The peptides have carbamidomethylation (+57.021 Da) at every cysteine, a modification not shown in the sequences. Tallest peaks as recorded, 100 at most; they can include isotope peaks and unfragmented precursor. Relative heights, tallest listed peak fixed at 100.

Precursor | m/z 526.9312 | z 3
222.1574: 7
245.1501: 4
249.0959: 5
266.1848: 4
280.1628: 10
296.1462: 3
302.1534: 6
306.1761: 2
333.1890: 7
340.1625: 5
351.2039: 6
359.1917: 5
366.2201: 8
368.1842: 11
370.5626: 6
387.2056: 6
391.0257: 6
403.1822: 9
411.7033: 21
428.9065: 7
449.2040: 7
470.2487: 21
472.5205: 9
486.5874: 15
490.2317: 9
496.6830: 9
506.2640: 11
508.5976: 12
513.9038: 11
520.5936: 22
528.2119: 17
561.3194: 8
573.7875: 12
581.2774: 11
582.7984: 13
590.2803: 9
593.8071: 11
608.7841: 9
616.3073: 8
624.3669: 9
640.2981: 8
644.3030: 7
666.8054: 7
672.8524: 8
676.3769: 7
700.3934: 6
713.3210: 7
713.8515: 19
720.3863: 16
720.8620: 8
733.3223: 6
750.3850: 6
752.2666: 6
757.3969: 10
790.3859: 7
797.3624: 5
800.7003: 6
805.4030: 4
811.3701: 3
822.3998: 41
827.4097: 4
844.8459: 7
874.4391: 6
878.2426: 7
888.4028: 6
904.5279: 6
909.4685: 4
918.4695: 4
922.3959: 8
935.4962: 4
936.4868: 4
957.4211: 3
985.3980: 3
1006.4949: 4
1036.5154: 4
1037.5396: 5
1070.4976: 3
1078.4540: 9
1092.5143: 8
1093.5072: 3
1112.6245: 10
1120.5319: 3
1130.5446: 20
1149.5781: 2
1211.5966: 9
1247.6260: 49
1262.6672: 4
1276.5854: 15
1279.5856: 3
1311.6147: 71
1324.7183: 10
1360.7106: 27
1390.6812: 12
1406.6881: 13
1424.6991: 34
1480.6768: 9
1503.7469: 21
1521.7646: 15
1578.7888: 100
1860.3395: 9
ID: GPLM[Oxidation]QTISHQHWK (0.99)
PTMs: oxidation on M4
Chemical formula: C70H107N21O19S
Precursor mass error: -3.5 ppm
Backbone bonds with an ion: 10 of 12
Protein match: Dynein axonemal assembly factor 5 (Dnaaf5, B9EJR8)
Taxon: Mus musculus
Neutral mass: 1577.772 Da
Cleavage: one end was not made by the enzyme
Order taken from the database: H9-Q10, W12-K13
Peak assignments: 333.19: y2, 470.25: y3, 368.18: y5^2, 822.40: y6, 411.70: y6^2, 935.50: y7, 1036.52: y8, 582.80: y9^2, 1311.61: y10, 1424.70: y11, 1521.76: y12, 644.30: b6, 757.40: b7, 581.28: y4-NH3, 403.18: y6-NH3^2, 918.47: y7-NH3, 573.79: y9-H2O^2, 1247.63: y10-CH4SO, 1360.71: y11-CH4SO, 1406.69: y11-H2O, 1503.75: y12-H2O, 351.20: b4-CH4SO, 827.41: b8-NH3, 1092.51: b10-NH3, 616.31: a6, 490.23: int LM[Oxidation]QT

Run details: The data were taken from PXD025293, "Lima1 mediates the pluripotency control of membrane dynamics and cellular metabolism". Derived from Mus musculus. Sample details: treatment: proximity-dependent biotinylation of Lima1 interactors; extract: anti-biotin antibody enrichment of biotinylated peptides. Peptides were generated by digestion with trypsin. Instrument: timsTOF Pro. The software merged each recognised isotope cluster into one peak at charge 1.